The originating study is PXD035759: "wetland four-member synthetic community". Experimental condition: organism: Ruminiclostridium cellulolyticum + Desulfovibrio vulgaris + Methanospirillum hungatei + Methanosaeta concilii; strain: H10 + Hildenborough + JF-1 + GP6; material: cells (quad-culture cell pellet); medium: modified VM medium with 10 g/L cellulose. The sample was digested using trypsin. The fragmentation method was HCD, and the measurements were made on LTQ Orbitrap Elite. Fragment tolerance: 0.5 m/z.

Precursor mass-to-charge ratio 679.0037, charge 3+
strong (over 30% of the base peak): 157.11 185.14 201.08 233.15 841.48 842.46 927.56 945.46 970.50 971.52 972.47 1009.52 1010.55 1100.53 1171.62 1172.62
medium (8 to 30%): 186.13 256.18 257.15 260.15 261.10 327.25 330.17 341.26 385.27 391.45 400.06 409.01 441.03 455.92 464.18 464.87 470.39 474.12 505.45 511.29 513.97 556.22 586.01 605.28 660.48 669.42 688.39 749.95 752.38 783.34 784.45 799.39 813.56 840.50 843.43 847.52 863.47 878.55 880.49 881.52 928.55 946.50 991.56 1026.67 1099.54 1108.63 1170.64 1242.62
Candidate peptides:
1. KVIENSQQVEQM(ox)TEDLK (high)
Precursor error: -2.3 ppm
Explained intensity: 29%
Bond coverage: 9 of 16
From protein: Methyl-accepting chemotaxis sensory transducer (Ccel_0496, B8I6I6)
Organism: Ruminiclostridium cellulolyticum
Peaks accounted for:
- y(2), 260.15
- b(3), 341.26
- b(8)++, 464.18
- b(4), 470.39
- b(9)++, 513.97
- y(5), 605.28
- y(6), 752.38
- y(13)++, 783.34
- b(7), 799.39
- y(7)-NH3, 863.47
- y(7), 880.49
- y(7) M+1, 881.52
- b(8), 927.56
- b(8) M+1, 928.55
- y(8), 1009.52
- y(8) M+1, 1010.55
- b(9), 1026.67
- y(9), 1108.63